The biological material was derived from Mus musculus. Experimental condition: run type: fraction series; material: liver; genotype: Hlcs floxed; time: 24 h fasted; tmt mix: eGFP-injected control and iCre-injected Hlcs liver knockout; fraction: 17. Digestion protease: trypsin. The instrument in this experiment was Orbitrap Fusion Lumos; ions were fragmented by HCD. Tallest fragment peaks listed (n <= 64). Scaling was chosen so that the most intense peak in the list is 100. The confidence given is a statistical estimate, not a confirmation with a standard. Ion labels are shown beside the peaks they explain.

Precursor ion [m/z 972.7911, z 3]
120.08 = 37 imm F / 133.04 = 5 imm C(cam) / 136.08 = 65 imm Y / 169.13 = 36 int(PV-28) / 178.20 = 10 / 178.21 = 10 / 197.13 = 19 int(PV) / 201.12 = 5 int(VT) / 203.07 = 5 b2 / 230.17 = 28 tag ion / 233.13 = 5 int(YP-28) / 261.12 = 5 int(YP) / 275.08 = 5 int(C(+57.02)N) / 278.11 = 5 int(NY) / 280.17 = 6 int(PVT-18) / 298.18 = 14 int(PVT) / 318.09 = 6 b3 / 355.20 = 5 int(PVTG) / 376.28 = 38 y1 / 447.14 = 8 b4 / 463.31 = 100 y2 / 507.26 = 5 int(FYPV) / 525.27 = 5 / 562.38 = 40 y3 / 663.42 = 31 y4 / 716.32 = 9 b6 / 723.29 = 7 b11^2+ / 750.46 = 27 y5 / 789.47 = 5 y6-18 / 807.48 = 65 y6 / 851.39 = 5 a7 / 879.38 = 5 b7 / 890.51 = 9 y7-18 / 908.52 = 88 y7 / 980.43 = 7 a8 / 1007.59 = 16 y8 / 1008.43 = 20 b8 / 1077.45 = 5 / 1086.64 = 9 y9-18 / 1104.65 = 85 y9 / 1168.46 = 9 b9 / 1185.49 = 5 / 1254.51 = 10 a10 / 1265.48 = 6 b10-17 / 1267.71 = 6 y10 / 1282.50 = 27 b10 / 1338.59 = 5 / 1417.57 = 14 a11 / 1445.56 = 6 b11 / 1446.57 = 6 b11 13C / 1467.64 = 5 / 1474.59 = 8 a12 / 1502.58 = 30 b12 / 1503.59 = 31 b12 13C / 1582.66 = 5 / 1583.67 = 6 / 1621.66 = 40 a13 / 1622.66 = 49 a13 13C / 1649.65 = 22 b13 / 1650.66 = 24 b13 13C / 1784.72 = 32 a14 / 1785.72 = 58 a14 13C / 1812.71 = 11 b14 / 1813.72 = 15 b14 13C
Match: SDDEIRYEC(+57.02)NYGFYPVTGSTVSK(+229.16) (almost certain, 99%)
Modified residues: carbamidomethylation on C9 and a TMT 6/10/11-plex tag on K23
Formula: C125[13C]4H191N30[15N]O44S
Calculated mass: 2915.3486 Da
Precursor mass error: +1.0 ppm
Share of listed intensity explained: 96%
Bond coverage: 20 of 22
Order taken from the database: S1-D2, I5-R6